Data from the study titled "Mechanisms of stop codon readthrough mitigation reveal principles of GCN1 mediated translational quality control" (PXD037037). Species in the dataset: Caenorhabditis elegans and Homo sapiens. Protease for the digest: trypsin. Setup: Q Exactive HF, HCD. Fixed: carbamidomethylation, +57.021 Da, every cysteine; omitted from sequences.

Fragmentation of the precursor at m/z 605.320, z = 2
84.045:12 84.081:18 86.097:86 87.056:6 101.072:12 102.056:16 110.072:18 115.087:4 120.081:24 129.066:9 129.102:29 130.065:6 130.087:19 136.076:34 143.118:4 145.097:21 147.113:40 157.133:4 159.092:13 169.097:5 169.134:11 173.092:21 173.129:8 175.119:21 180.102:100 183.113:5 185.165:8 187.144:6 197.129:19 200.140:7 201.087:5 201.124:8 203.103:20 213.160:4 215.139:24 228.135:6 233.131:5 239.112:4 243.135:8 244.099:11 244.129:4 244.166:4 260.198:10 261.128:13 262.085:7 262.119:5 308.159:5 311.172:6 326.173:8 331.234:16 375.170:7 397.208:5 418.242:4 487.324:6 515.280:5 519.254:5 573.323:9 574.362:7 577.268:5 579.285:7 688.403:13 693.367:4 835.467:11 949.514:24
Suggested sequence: LM[Oxidation]NFNSGVALK
Estimated confidence: high
Modified residues: oxidation on M2
Elemental formula: C53H88N14O16S
Monoisotopic mass: 1208.6223 Da
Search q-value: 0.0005
Organism: Caenorhabditis elegans
Fragment annotation: 84.08: imm. K-NH3, 86.10: imm. L/I, 87.06: imm. N, 120.08: imm. F, 129.10: y1-H2O, 130.09: y1-NH3, 147.11: y1, 197.13: b2-CH4SO, 228.14: int. GVA, 233.13: a2, 244.13: int. SGV, 244.17: y5^2, 260.20: y2, 261.13: b2, 311.17: b3-CH4SO, 331.23: y3, 375.17: b3, 418.24: y8^2, 487.32: y5, 573.32: precursor-CH4SO^2, 574.36: y6, 688.40: y7, 835.47: y8, 949.51: y9